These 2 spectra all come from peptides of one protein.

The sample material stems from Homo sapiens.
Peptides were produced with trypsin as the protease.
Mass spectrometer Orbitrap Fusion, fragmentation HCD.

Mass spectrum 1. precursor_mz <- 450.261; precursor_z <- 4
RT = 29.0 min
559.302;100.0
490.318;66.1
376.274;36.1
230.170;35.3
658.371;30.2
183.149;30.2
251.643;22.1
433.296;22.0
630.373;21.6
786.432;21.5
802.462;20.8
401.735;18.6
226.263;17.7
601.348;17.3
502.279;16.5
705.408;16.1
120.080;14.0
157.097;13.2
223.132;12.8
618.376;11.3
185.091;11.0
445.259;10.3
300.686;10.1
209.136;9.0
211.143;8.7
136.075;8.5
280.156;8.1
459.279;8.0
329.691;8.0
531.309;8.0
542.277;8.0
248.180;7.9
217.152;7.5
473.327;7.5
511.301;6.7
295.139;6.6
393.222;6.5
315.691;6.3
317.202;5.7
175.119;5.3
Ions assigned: internal-GV = 157.097 | internal-PI-CO = 183.149 | internal-PS = 185.091 | internal-PI = 211.143 | y2++ = 217.152 | whole tag = 230.170 | b1 = 317.202 | y1 = 376.274 | y6-NH3++ = 393.222 | y6++ = 401.735 | y2 = 433.296 | b2 = 445.259 | y3 = 490.318 | b3 = 502.279 | a4 = 531.309 | b4-NH3 = 542.277 | b4 = 559.302 | y4-NH3 = 601.348 | y4 = 618.376 | a5 = 630.373 | b5 = 658.371 | y5 = 705.408 | b6 = 786.432 | y6 = 802.462
Best match: (tmt)-SQGGVQPIPSQGGK(tmt) (near certain, 99%)

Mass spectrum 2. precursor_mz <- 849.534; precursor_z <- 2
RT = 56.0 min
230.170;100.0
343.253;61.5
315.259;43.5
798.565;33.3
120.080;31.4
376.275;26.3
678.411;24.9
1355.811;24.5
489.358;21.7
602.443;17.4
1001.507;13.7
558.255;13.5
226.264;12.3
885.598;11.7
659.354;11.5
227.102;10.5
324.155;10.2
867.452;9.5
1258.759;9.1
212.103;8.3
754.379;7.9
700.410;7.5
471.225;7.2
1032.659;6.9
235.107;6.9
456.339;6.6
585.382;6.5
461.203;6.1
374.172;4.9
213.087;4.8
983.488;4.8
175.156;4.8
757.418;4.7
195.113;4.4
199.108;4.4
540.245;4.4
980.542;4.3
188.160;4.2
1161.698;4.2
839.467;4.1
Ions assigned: imm(F) = 120.080 | internal-PP = 195.113 | internal-PE-CO = 199.108 | internal-PE = 227.102 | whole tag = 230.170 | internal-FS = 235.107 | a1 = 315.259 | internal-PPE = 324.155 | b1 = 343.253 | internal-PEF = 374.172 | y1 = 376.275 | internal-PEFS = 461.203 | internal-PPEF = 471.225 | y2 = 489.358 | internal-PPEFS = 558.255 | y3 = 602.443 | y10++ = 678.411 | y5 = 798.565 | y6 = 885.598 | y7 = 1032.659 | y8 = 1161.698 | y9 = 1258.759 | y10 = 1355.811
Best match: (tmt)-LPPEFSPVIIK(tmt) (near certain, 99%)

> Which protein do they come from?
Constitutive coactivator of PPAR-gamma-like protein 1 (FAM120A, Q9NZB2).

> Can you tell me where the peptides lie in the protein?
LPPEFSPVIIK (633-643), SQGGVQPIPSQGGK (933-946).

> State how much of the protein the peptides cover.
25/1118 residues (2%).